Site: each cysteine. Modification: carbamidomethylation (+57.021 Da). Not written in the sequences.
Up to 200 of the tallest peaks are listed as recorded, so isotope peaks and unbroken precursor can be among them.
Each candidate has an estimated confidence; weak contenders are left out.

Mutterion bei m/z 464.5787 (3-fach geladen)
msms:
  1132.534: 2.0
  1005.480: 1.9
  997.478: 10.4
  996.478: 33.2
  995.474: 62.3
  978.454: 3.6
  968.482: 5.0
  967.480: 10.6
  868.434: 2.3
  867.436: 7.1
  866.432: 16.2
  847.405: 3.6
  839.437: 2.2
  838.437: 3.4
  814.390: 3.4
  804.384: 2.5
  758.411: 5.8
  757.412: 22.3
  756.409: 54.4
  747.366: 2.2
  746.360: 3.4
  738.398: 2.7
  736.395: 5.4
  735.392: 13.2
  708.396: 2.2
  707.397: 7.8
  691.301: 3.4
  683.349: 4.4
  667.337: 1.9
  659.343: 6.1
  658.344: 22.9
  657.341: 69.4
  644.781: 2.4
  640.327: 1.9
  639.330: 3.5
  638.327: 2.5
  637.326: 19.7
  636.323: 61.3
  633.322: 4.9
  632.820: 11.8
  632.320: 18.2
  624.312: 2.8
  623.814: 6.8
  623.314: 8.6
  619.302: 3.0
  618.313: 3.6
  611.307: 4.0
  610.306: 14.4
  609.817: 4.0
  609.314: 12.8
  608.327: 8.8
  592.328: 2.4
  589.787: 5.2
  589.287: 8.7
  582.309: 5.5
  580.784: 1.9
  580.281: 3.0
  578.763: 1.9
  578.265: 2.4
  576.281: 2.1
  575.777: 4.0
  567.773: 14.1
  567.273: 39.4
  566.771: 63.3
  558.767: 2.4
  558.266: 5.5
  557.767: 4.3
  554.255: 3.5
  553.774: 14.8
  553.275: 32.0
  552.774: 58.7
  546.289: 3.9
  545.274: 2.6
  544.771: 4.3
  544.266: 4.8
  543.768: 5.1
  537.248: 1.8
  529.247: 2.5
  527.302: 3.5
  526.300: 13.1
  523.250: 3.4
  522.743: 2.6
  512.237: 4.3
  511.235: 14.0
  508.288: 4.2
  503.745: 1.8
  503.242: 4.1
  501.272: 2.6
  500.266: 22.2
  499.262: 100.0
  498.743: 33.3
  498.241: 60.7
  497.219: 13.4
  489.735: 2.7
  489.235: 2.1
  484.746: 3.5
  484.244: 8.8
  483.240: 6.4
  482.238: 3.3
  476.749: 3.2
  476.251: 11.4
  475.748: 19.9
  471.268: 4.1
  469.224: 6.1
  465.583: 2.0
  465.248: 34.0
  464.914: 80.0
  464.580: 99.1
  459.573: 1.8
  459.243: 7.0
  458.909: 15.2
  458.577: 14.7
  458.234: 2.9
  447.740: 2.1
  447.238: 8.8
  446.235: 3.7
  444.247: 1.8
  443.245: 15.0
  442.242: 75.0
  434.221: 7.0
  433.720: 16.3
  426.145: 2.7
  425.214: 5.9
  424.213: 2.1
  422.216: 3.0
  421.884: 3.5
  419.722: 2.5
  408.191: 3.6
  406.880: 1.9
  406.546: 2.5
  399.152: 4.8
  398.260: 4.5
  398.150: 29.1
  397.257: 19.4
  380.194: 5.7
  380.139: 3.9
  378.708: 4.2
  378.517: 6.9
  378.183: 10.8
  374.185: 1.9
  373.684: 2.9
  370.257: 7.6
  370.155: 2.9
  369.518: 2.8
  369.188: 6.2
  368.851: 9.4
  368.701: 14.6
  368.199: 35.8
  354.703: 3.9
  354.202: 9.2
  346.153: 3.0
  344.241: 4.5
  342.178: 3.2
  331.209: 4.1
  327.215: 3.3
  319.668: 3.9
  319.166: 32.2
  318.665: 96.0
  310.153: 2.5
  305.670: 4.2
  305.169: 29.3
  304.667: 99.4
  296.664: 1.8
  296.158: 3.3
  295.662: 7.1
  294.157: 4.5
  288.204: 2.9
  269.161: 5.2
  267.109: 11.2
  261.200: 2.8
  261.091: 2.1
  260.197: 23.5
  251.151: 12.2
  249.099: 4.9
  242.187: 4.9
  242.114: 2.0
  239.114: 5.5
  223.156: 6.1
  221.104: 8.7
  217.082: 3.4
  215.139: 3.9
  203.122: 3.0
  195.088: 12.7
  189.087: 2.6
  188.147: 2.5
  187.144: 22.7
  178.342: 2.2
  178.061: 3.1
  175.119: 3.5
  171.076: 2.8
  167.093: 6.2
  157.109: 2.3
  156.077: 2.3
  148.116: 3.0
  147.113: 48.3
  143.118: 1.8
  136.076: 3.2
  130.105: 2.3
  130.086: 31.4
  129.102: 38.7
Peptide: RGLDGHVMEHLK, probability 0.99
Mods: none; Calculated monoisotopic mass: 1390.7140 Da; Backbone bonds with an ion: 10 of 11; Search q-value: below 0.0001; Order not shown by the fragments: G2-L3
Fragment ions: 147.11 y1 | 260.20 y2 | 397.26 y3 | 526.30 y4 | 657.34 y5 | 756.41 y6 | 378.71 y6 2+ | 447.24 y7 2+ | 475.75 y8 2+ | 618.31 y11 2+ | 327.22 b3 | 442.24 b4 | 499.26 b5 | 636.32 b6 | 318.67 b6 2+ | 735.39 b7 | 368.20 b7 2+ | 866.43 b8 | 433.72 b8 2+ | 995.47 b9 | 498.24 b9 2+ | 1132.53 b10 | 566.77 b10 2+ | 623.31 b11 2+ | 129.10 y1-H2O | 130.09 y1-NH3 | 242.19 y2-H2O | 508.29 y4-H2O | 639.33 y5-H2O | 738.40 y6-H2O | 609.31 y11-H2O 2+ | 425.21 b4-NH3 | 482.24 b5-NH3 | 619.30 b6-NH3 | 310.15 b6-NH3 2+ | 978.45 b9-NH3 | 489.24 b9-H2O 2+ | 557.77 b10-H2O 2+ | 471.27 a5 | 608.33 a6 | 707.40 a7 | 838.44 a8 | 967.48 a9 | 458.58 parent-H2O 3+ | 458.91 parent-NH3 3+ | 464.58 parent 3+ | 167.09 int(GH-CO) | 195.09 int(GH) | 223.16 int(HL-CO) | 239.11 int(EH-CO) | 249.10 int(EH-H2O) | 251.15 int(HL) | 261.09 int(ME) | 267.11 int(EH) | 294.16 int(GHV) | 380.14 int(MEH-H2O) | 380.19 int(EHL) | 398.15 int(MEH) | 497.22 int(HVME) | 511.24 int(MEHL) | 130.11 y1-H2O iso1 | 148.12 y1 iso1 | 261.20 y2 iso1 | 319.17 b6 2+ iso1 | 319.67 b6 2+ iso2 | 368.70 b7 2+ iso1 | 398.26 y3 iso1 | 399.15 int(MEH) iso1 | 434.22 b8 2+ iso1 | 443.25 b4 iso1 | 444.25 b4 iso2 | 447.74 y7 2+ iso1 | 459.24 parent-NH3 3+ iso1 | 459.57 parent-NH3 3+ iso2 | 464.91 parent 3+ iso1 | 465.25 parent 3+ iso2 | 465.58 parent 3+ iso3 | 476.25 y8 2+ iso1 | 476.75 y8 2+ iso2 | 498.74 b9 2+ iso1 | 500.27 b5 iso1 | 501.27 b5 iso2 | 512.24 int(MEHL) iso1 | 527.30 y4 iso1 | 558.27 b10-H2O 2+ iso1 | 558.77 b10-H2O 2+ iso2 | 567.27 b10 2+ iso1 | 567.77 b10 2+ iso2 | 609.82 y11-H2O 2+ iso1 | 623.81 b11 2+ iso1 | 624.31 b11 2+ iso2 | 637.33 b6 iso1 | 638.33 b6 iso2 | 640.33 y5-H2O iso1 | 658.34 y5 iso1 | 659.34 y5 iso2 | 708.40 a7 iso1 | 736.40 b7 iso1 | 757.41 y6 iso1 | 758.41 y6 iso2 | 839.44 a8 iso1 | 867.44 b8 iso1 | 868.43 b8 iso2 | 968.48 a9 iso1 | 996.48 b9 iso1 | 997.48 b9 iso2

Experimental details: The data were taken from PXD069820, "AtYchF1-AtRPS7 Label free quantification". Taxon: Arabidopsis thaliana. Total protein from 11-day-old whole seedlings, chloroform-methanol precipitation, urea lysis, DTT/iodoacetamide, overnight tryptic digestion, C18 desalting; label-free LC-MS/MS on an Orbitrap Fusion Lumos. The sample: material: whole seedlings; time: 11 days old. Digestion of the proteins employed trypsin. Tandem mass spectra were obtained on Orbitrap Fusion Lumos by means of HCD fragmentation.